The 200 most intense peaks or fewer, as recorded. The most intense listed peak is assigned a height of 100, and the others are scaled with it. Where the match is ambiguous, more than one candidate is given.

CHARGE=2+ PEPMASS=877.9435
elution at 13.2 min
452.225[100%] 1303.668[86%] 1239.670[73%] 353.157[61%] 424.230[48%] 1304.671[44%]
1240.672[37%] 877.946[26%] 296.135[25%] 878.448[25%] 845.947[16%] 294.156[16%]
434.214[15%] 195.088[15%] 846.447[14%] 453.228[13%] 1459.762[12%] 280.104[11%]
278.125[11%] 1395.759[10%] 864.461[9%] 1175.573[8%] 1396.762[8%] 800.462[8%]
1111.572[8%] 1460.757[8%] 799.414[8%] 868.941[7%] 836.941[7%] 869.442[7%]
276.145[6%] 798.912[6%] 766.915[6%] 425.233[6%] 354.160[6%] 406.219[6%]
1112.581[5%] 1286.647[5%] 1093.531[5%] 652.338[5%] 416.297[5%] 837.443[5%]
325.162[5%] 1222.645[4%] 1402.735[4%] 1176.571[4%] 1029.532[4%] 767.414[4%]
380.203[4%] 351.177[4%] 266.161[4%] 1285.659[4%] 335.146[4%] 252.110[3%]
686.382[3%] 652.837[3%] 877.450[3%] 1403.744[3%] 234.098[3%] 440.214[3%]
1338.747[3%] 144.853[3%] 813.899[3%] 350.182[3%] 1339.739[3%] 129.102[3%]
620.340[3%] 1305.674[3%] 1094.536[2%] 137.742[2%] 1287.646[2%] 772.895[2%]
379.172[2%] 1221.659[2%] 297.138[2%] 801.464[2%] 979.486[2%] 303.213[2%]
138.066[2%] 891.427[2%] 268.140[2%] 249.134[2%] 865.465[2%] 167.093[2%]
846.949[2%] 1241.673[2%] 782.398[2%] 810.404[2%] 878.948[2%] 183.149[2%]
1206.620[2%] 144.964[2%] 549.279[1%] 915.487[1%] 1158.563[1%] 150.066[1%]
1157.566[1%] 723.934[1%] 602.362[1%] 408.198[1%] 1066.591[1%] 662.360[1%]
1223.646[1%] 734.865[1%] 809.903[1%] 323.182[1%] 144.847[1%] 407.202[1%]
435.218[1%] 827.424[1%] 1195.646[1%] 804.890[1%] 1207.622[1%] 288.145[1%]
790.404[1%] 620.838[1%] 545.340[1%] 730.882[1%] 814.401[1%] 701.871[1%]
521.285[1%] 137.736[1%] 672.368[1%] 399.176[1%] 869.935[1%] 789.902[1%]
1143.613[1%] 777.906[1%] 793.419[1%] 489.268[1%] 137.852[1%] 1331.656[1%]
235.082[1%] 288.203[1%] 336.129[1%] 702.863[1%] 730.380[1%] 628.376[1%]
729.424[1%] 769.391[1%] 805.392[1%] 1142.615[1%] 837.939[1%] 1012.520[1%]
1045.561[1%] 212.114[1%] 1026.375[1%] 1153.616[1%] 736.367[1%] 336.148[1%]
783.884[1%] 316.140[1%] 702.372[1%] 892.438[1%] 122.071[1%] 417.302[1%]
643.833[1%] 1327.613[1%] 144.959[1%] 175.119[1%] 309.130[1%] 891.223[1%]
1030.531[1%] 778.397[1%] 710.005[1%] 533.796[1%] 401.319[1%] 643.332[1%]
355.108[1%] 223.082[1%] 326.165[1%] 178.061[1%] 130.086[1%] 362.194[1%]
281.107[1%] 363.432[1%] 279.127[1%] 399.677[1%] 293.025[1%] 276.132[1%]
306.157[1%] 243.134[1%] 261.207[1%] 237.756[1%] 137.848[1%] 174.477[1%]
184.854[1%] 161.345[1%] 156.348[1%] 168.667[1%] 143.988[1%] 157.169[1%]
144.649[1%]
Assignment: TGHGVPINDATM(+15.99)ELRK
Estimated confidence: very strong
Other candidates: none
PTMs: oxidation on M12 | Formula: C73H123N23O25S | Backbone bonds with an ion: 14 of 15
Peak identities: 129.102 = y_1-H2O+; 130.086 = y_1-NH3+; 167.093 = internal-GH-CO; 195.088 = internal-GH; 243.134 = internal-EL; 252.110 = internal-GHG; 268.140 = a_3+; 278.125 = b_3-H2O+; 279.127 = b_3-H2O+ iso1; 294.156 = internal-HGV; 296.135 = b_3+; 297.138 = b_3+ iso1; 303.213 = y_2+; 325.162 = a_4+; 326.165 = a_4+ iso1; 335.146 = b_4-H2O+; 336.148 = b_4-H2O+ iso1; 351.177 = internal-GHGV; 353.157 = b_4+; 354.160 = b_4+ iso1; 416.297 = y_3+; 417.302 = y_3+ iso1; 424.230 = a_5+; 425.233 = a_5+ iso1; 434.214 = b_5-H2O+; 435.218 = b_5-H2O+ iso1; 440.214 = internal-PIND; 452.225 = b_5+; 453.228 = b_5+ iso1; 521.285 = a_6+; 545.340 = y_4+; 549.279 = b_6+; 620.340 = y_11-CH4SO++; 620.838 = y_11-CH4SO++ iso1; 628.376 = y_5-CH4SO+; 643.332 = y_11-H2O++; 643.833 = y_11-H2O++ iso1; 652.338 = y_11++; 652.837 = y_11++ iso1; 662.360 = b_7+; 701.871 = y_12++; 702.372 = y_12++ iso1; 729.424 = y_6-CH4SO+; 730.380 = y_13++; 730.882 = y_13++ iso1; 766.915 = y_14-CH4SO++; 767.414 = y_14-CH4SO++ iso1; 789.902 = y_14-H2O++; 790.404 = y_14-NH3++; 793.419 = y_6+; 798.912 = y_14++; 799.414 = y_14++ iso1; 800.462 = y_7-CH4SO+; 801.464 = y_7-CH4SO+ iso1; 804.890 = b_15++; 805.392 = b_15++ iso1; 827.424 = y_15++; 845.947 = p-CH4SO++; 846.447 = p-CH4SO++ iso1; 846.949 = p-CH4SO++ iso2; 864.461 = y_7+; 865.465 = y_7+ iso1; 868.941 = p-H2O++; 869.442 = p-H2O++ iso1; 877.946 = p++; 878.448 = p++ iso1; 878.948 = p++ iso2; 891.427 = b_9+; 892.438 = b_9+ iso1; 915.487 = y_8-CH4SO+; 979.486 = y_8+; 1029.532 = y_9-CH4SO+; 1030.531 = y_9-CH4SO+ iso1; 1093.531 = y_9+; 1094.536 = y_9+ iso1; 1142.615 = y_10-CH4SO+; 1143.613 = y_10-CH4SO+ iso1; 1206.620 = y_10+; 1207.622 = y_10+ iso1; 1239.670 = y_11-CH4SO+; 1240.672 = y_11-CH4SO+ iso1; 1241.673 = y_11-CH4SO+ iso2; 1285.659 = y_11-H2O+; 1286.647 = y_11-NH3+; 1287.646 = y_11-NH3+ iso1; 1303.668 = y_11+; 1304.671 = y_11+ iso1; 1305.674 = y_11+ iso2; 1395.759 = y_13-CH4SO+; 1396.762 = y_13-CH4SO+ iso1; 1402.735 = y_12+; 1403.744 = y_12+ iso1; 1459.762 = y_13+; 1460.757 = y_13+ iso1

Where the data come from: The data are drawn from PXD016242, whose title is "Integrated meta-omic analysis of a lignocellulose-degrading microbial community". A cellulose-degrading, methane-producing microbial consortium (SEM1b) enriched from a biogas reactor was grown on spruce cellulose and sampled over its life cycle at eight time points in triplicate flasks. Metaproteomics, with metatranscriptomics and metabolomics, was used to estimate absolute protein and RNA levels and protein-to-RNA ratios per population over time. Experimental condition: organism: SEM1b microbial consortium (Ruminiclostridium thermocellum, Coprothermobacter proteolyticus, Methanothermobacter thermautotrophicus and others); material: cells from culture; medium: spruce cellulose medium; time: 13 h. Enzyme: trypsin. MS2 spectra: HCD, acquired on Q Exactive.